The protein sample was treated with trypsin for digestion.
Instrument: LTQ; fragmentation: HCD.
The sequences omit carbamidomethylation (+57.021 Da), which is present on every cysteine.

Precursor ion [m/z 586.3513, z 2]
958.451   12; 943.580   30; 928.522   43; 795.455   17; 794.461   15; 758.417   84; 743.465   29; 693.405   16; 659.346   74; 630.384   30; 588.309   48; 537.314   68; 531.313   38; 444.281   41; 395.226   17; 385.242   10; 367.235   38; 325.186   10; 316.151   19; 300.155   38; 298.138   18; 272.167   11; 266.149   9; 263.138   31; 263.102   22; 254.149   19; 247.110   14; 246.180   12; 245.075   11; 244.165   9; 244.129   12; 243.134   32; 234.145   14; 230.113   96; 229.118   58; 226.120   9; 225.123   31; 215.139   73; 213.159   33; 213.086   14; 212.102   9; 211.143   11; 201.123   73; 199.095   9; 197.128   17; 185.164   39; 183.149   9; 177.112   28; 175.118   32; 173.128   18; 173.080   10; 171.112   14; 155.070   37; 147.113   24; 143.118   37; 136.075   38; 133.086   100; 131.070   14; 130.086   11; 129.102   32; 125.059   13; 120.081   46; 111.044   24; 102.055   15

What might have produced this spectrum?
{"VESLLVSPISK": "high"}

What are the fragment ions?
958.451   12 [n/a]; 943.580   30 [y9]; 928.522   43 [n/a]; 795.455   17 [n/a]; 794.461   15 [n/a]; 758.417   84 [n/a]; 743.465   29 [y7]; 693.405   16 [n/a]; 659.346   74 [n/a]; 630.384   30 [y6]; 588.309   48 [n/a]; 537.314   68 [n/a]; 531.313   38 [y5]; 444.281   41 [y4]; 395.226   17 [n/a]; 385.242   10 [n/a]; 367.235   38 [n/a]; 325.186   10 [n/a]; 316.151   19 [b3]; 300.155   38 [n/a]; 298.138   18 [b3-18]; 272.167   11 [n/a]; 266.149   9 [n/a]; 263.138   31 [n/a]; 263.102   22 [n/a]; 254.149   19 [n/a]; 247.110   14 [n/a]; 246.180   12 [n/a]; 245.075   11 [n/a]; 244.165   9 [n/a]; 244.129   12 [n/a]; 243.134   32 [n/a]; 234.145   14 [y2]; 230.113   96 [n/a]; 229.118   58 [b2]; 226.120   9 [n/a]; 225.123   31 [n/a]; 215.139   73 [n/a]; 213.159   33 [n/a]; 213.086   14 [n/a]; 212.102   9 [n/a]; 211.143   11 [n/a]; 201.123   73 [a2]; 199.095   9 [n/a]; 197.128   17 [n/a]; 185.164   39 [n/a]; 183.149   9 [n/a]; 177.112   28 [n/a]; 175.118   32 [n/a]; 173.128   18 [n/a]; 173.080   10 [n/a]; 171.112   14 [n/a]; 155.070   37 [n/a]; 147.113   24 [y1]; 143.118   37 [n/a]; 136.075   38 [n/a]; 133.086   100 [n/a]; 131.070   14 [n/a]; 130.086   11 [y1-17]; 129.102   32 [y1-18]; 125.059   13 [n/a]; 120.081   46 [n/a]; 111.044   24 [n/a]; 102.055   15 [Imm-E]

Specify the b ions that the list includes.
b2 and b3.

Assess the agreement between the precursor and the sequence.
Error in ppm: +1.8 (calculated m/z 586.3503).

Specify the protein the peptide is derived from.
Probable pre-mRNA-splicing factor ATP-dependent RNA helicase DEAH2 (At3g62310, Q9LZQ9), residues 380 to 390; it is shared, with other genes numbering 5.